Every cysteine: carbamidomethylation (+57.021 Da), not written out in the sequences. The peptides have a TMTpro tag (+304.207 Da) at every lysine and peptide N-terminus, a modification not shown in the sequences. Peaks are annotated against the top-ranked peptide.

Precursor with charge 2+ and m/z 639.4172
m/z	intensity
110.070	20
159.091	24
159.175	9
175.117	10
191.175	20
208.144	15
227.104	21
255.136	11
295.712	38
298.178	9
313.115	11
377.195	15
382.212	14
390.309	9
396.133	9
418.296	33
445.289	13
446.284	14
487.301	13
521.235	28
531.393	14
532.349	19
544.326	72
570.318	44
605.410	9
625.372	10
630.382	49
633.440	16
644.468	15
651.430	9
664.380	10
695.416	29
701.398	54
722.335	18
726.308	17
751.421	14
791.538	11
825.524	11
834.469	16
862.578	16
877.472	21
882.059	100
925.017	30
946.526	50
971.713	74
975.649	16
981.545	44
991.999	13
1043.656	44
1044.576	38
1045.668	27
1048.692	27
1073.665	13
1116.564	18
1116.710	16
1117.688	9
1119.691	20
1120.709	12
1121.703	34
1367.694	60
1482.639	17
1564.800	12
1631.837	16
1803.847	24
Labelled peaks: y1 = 175.117; y4 = 487.301; b1 = 418.296; b2 = 531.393; b3 = 644.468; b4 = 791.538; b5 = 862.578; b6 = 975.649; a1 = 390.309
Potential peptides: {"LLLFAIQR": "90%"}
Chemical formula: C55[13C]7H105N13[15N]2O13
Calculated mass: 1276.8192 Da
Intensity explained: 9%
Bond coverage: 7 of 7
Precursor neutral mass: 1276.820 Da

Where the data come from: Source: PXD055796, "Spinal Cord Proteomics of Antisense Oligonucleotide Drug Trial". Sample species: Homo sapiens. The sample: run type: fraction series; material: spinal cord tissue; extract: high-pH reversed-phase peptide fraction; fraction: 60. The proteins underwent trypsin digestion. Instrument and fragmentation method: Orbitrap Astral, HCD.